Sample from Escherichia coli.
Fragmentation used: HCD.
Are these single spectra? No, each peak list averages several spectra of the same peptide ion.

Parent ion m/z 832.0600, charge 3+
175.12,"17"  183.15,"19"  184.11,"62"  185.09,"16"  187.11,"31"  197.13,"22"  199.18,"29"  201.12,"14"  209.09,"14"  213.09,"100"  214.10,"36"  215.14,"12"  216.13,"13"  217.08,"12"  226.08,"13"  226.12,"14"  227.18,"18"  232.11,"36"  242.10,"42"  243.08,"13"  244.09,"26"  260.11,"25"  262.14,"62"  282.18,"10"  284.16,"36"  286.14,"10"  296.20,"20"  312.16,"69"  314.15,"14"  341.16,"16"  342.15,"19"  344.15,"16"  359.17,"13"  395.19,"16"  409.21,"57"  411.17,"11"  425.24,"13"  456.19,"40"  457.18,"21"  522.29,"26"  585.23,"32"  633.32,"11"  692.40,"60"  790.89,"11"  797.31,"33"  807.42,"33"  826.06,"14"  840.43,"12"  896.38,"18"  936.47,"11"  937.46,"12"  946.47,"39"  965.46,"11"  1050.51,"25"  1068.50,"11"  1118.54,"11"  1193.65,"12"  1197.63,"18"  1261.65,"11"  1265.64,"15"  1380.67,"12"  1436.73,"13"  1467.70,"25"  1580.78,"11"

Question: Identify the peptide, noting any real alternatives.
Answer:
1) QMVDEPDVLSDSKNEN[Deamidated]GLLFDK | secure

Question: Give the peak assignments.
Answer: 185.09: internal-PD-CO, 199.18: internal-LL-CO, 201.12: internal-LS, 213.09: internal-PD, 216.13: internal-SK, 226.08: internal-NE-H2O, 227.18: internal-LL, 232.11: a2, 242.10: b2-H2O, 243.08: b2-NH3, 244.09: internal-NE, 260.11: b2, 262.14: y2, 286.14: internal-N[Deamidated]GL, 312.16: internal-PDV, 341.16: b3-H2O, 342.15: b3-NH3, 344.15: internal-VDE, 359.17: b3, 409.21: y3, 425.24: internal-PDVL, 456.19: b4-H2O, 457.18: b4-NH3, 522.29: y4, 585.23: b5-H2O, 633.32: y11(2+), 692.40: y6, 790.89: y14(2+), 797.31: b7-H2O, 807.42: y7, 826.06: parent-H2O(3+), 840.43: y15(2+), 896.38: b8-H2O, 936.47: y8, 937.46: y17-H2O(2+), 946.47: y17(2+), 1050.51: y9, 1068.50: y19(2+), 1265.64: y11, 1380.67: y12, 1467.70: y13, 1580.78: y14

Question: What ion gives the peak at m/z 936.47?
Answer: m/z 936.47: y8, the last 8 residues (ENGLLFDK), charge 1+.

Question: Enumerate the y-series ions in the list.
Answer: y2, y3, y4, y6, y7, y8, y9, y11, y12, y13, y14, y15, y17 and y19.

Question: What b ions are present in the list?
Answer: b2 and b3.